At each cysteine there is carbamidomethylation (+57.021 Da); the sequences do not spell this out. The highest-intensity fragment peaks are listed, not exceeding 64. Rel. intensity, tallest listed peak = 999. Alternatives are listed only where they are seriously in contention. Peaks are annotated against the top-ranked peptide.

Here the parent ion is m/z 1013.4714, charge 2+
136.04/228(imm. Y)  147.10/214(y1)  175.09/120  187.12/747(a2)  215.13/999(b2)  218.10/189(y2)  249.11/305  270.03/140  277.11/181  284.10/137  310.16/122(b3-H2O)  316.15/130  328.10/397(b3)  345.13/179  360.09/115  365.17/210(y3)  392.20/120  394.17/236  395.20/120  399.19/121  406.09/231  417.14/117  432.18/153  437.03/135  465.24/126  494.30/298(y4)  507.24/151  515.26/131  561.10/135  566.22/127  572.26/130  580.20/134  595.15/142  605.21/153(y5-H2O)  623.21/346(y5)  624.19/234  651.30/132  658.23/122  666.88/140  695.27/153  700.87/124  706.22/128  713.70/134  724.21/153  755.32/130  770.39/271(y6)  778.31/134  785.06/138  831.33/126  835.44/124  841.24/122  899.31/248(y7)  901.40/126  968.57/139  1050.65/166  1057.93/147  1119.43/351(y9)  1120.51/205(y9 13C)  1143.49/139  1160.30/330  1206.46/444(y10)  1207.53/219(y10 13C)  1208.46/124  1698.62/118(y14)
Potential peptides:
#1 TLIYDDVSGYEFEEFAK, 0.99
Elemental formula: C94H132N18O32; Cleavages seen: 11 of 16; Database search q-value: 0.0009; Species: Trichodesmium erythraeum; Termini: one end was not made by the enzyme; Residues whose order the peaks leave open: T1-L2, Y4-V7, G9-Y10

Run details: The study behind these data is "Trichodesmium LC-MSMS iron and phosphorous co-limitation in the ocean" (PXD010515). Taxonomy: Trichodesmium erythraeum IMS101. Sample details: strain: IMS101. Proteins were digested with trypsin. Source instrument: Orbitrap Fusion. Fragment tolerance: 0.5 m/z.